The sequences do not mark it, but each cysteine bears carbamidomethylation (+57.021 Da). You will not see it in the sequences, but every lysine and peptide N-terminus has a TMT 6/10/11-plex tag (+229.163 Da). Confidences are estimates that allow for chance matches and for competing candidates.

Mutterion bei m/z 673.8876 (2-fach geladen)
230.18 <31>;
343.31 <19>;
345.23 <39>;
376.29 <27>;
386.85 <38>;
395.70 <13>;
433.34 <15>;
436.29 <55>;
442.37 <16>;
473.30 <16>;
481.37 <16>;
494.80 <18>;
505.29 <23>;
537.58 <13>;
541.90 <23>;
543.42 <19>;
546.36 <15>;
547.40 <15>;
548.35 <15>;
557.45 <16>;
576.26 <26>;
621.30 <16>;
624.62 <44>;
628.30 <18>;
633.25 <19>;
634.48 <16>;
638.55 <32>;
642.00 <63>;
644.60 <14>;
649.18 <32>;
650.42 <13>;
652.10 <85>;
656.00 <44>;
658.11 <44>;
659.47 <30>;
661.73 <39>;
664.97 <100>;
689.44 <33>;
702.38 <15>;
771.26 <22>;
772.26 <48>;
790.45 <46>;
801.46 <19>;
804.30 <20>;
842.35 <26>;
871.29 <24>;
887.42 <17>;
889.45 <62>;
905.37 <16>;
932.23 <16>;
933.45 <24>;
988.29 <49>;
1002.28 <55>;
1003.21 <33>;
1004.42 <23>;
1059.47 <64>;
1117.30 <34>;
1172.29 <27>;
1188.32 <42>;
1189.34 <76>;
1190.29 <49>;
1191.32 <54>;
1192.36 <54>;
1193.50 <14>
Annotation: 557.45: y5; 658.11: y6; 771.26: y7; 842.35: y8; 1002.28: y9; 345.23: b1; 505.29: b2; 576.26: b3; 689.44: b4; 790.45: b5; 889.45: b6; 988.29: b7; 1059.47: b8; 871.29: b6-H2O; 548.35: a3; 664.97: prec-H2O++; 1003.21: y9 isotope
Putative peptide: DCALTVVALR [0.99]
Modifications: only the fixed ones
Elemental formula: C55[13C]4H104N15[15N]O17S
Backbone bonds with an ion: 8 of 9
From protein: Deubiquitinase OTUD6B (OTUD6B, Q8N6M0)
Protein's organism: Homo sapiens
Neutral mass: 1345.761 Da

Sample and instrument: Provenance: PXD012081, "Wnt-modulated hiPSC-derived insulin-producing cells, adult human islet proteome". Sample organism: Homo sapiens. Sample conditions: run type: fraction series; material: hiPSC-derived pancreatic endocrine cells and adult pancreatic islets (mixed in TMT pool); extract: basic pH reversed-phase peptide fraction. Cleavage enzyme: trypsin. Acquisition details: instrument Orbitrap Fusion, fragmentation CID. Fragment tolerance: 0.5 m/z.